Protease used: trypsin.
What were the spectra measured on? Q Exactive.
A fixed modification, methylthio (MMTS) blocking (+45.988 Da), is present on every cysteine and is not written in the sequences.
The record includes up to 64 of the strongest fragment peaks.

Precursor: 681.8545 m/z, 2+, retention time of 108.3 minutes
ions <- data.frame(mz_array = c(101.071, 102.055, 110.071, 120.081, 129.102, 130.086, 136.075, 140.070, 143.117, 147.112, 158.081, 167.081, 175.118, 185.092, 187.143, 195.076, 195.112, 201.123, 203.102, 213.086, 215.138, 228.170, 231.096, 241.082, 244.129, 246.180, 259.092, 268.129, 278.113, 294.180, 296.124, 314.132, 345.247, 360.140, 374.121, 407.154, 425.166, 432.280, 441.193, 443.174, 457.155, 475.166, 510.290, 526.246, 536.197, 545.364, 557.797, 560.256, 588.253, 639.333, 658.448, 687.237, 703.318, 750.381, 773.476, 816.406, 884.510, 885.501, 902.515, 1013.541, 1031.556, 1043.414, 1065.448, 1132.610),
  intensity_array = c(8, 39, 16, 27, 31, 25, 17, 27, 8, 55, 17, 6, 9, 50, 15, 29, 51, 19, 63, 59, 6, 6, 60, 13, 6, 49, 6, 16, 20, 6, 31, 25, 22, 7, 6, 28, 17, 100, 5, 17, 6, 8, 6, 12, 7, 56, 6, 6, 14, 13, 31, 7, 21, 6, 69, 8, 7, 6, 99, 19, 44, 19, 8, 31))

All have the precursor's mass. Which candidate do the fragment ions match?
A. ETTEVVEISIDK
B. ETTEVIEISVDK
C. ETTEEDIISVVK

Option C. Tally of matched b and y ions: 6 for A, 6 for B and 11 for C.

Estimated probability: 99%
Fragment ions:
m/z 432.280: y(4)
m/z 902.515: y(8)
m/z 773.476: y(7)
m/z 203.102: a(2)
m/z 231.096: b(2)
m/z 213.086: b(2)-H2O
m/z 545.364: y(5)
m/z 147.112: y(1)
m/z 246.180: y(2)
m/z 1031.556: y(9)
m/z 102.055: a(1)
m/z 658.448: y(6)
m/z 129.102: y(1)-H2O
m/z 1132.610: y(10)
m/z 314.132: b(3)-H2O
m/z 130.086: y(1)-NH3
m/z 345.247: y(3)
m/z 1013.541: y(9)-H2O
m/z 201.123: internal-IS
m/z 443.174: b(4)-H2O
m/z 241.082: internal-EE-H2O
m/z 475.166: internal-TEED
m/z 687.237: b(6)-H2O
m/z 884.510: y(8)-H2O
m/z 360.140: internal-TEE
m/z 259.092: internal-EE
m/z 374.121: internal-EED
m/z 557.797: y(10)-H2O++
m/z 228.170: y(2)-H2O